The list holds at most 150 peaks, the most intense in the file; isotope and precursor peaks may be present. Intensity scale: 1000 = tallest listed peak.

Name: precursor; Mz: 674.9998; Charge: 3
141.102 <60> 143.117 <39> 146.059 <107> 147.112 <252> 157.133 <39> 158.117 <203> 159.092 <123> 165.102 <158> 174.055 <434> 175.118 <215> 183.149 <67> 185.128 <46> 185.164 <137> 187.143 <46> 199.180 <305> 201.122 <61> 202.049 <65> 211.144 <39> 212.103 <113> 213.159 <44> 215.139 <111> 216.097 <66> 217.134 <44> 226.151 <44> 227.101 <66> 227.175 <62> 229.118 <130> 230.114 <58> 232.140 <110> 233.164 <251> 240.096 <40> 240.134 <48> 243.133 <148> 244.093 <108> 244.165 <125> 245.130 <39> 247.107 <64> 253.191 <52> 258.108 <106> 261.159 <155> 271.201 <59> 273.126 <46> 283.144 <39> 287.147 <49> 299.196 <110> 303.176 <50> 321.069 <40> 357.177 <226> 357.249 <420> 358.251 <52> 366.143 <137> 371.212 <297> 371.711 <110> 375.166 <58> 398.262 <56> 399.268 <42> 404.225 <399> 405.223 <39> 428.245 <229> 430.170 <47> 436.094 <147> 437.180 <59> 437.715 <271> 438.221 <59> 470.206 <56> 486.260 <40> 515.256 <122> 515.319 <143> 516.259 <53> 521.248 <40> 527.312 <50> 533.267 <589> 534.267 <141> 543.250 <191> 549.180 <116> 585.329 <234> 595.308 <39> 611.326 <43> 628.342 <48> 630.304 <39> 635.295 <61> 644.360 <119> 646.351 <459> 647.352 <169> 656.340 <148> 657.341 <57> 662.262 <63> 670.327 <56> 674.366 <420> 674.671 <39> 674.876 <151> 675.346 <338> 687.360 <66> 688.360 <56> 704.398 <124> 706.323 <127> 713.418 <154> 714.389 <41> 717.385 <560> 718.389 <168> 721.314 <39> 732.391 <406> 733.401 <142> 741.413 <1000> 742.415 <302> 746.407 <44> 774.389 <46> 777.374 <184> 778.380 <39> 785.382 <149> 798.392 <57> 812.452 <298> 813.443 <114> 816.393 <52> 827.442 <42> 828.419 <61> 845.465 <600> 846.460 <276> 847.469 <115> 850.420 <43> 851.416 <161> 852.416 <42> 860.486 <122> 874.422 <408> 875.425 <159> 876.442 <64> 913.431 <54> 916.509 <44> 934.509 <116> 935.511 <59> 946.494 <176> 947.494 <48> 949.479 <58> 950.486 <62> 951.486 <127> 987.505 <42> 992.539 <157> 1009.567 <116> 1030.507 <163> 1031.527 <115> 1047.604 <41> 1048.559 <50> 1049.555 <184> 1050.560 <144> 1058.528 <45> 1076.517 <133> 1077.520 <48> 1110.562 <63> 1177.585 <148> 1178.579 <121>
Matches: {"IDQWLEQYTQAIETAGR via the M+1 peak": "very likely, 85%"}
Modifications: none
Molecular formula: C89H136N24O30
Theoretical neutral mass: 2020.9854 Da
Explained intensity: 24%
Cleavages seen: 14 of 16
From protein: Lymphocyte-specific protein 1 (LSP1, P33241)
Taxon: Homo sapiens
Marked peaks: 533.27 y(5)+, 717.39 y(7)+, 646.35 y(6)+, 404.23 y(4)+, 357.18 b(3)+, 175.12 y(1)+, 543.25 b(4)+, 946.49 y(9)+, 647.35 y(6)+ isotope, 718.39 y(7)+ isotope, 785.38 b(6)+, 656.34 b(5)+, 534.27 y(5)+ isotope, 229.12 b(2)+, 159.09 imm(W), 515.26 y(5)-H2O+, 212.10 int(TAG-H2O), 232.14 y(2)+, 201.12 a(2)+, 828.42 y(8)-NH3+, 230.11 int(TAG), 657.34 b(5)+ isotope, 913.43 b(7)+, 516.26 y(5)-H2O+ isotope, 303.18 y(3)+, 947.49 y(9)+ isotope, 628.34 y(6)-H2O+, 430.17 int(DQW), 827.44 y(8)-H2O+, 674.67 p+++

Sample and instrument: Derived from Homo sapiens. Sample conditions: material: colon mucosal biopsy (sigmoid colon); clinical group: healthy; treatment: RNAlater; time: 0 min before stabilization; method: label-free nanoLC-MS/MS, Q Exactive Plus, positive HCD. Digestion: trypsin. Acquired with HCD fragmentation.